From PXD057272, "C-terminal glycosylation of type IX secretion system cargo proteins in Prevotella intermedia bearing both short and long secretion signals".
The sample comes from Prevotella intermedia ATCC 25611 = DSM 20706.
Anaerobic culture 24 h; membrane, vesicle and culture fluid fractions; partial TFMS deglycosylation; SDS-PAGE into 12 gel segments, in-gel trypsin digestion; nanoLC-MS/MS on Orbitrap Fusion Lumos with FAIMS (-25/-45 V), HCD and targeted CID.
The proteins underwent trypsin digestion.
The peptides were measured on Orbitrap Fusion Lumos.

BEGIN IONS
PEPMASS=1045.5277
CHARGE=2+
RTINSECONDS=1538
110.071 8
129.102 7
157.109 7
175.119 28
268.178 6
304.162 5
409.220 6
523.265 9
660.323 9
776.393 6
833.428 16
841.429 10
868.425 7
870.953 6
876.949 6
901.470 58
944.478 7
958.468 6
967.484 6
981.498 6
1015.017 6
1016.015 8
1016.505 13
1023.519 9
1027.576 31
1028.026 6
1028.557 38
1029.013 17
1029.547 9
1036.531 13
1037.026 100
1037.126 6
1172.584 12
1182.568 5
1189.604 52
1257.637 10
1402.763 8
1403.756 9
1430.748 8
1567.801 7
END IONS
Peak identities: p-17^2+ = 1037.026, y7 = 901.470, b10 = 1189.604, y1 = 175.119, b7 = 833.428, y8 = 1016.505, p-18^2+ = 1036.531, b10-17 = 1172.584, b14^2+ = 841.429, y10 = 1257.637, y5 = 660.323, y4 = 523.265, imm H = 110.071, b12 = 1430.748, b13 = 1567.801, b15-17^2+ = 868.425, b8-17 = 944.478, y1-18 = 157.109, y16^2+ = 967.484, b15^2+ = 876.949, y3 = 409.220, b16^2+ = 958.468, b2-17 = 268.178
Best candidate: RKGFTNEQIDQIHNAYR [very high]
Precursor mass error: -2.1 ppm; Explained intensity: 69%; Cleavages seen: 9 of 16; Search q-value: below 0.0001; Neutral mass: 2089.041 Da; Residues the ladder does not order: K2-E7, Q8-I9, Q11-I12